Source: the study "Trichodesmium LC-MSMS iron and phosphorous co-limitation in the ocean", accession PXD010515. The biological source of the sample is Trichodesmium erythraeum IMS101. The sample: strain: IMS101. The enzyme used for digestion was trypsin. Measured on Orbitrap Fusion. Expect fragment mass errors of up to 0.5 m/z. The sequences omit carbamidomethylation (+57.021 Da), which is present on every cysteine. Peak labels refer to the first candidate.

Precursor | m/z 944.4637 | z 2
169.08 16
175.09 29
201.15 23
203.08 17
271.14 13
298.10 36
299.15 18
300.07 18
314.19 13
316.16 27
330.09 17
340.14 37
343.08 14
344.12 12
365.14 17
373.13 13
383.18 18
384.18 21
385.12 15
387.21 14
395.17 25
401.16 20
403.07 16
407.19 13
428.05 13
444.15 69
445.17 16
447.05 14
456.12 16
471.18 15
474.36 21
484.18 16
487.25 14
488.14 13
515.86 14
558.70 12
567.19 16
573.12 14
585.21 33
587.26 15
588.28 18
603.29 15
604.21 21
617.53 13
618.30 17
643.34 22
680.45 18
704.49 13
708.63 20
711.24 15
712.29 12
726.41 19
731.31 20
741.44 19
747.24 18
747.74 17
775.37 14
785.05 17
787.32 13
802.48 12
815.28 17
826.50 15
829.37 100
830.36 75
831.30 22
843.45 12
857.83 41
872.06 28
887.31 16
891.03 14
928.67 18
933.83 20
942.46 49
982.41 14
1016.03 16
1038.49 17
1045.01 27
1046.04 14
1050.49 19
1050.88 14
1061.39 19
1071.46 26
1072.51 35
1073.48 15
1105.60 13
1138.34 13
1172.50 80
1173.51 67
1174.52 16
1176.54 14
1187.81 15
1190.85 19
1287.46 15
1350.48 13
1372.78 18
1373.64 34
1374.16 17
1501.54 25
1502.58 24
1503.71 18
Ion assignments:
y4	474.36
y7 +PEE	829.37
y8 +L	942.46
y9 +E	1071.46
y10 +T	1172.50
y11^2 +I	643.34
y12 +S	1372.78
y15^2 +LAE	843.45
b2 +DS	203.08
b3 +L	316.16
b4 +A	387.21
b3-H2O	298.10
b6-H2O	585.21
y1 or a2	175.09
y5 or b6	603.29
y10 M+1	1173.51
Peptide call: DSLAESITELPEEEAVR - 99%
Modified residues: none
Precursor mass error: +1.0 ppm
Matched intensity: 26%
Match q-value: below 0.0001
Protein: Polyribonucleotide nucleotidyltransferase (pnp, Q115K2)
Location: 275-291
Species: Trichodesmium erythraeum
Neutral mass: 1886.913 Da
Order not shown by the fragments: D1-S2, P11-E13, E14-R17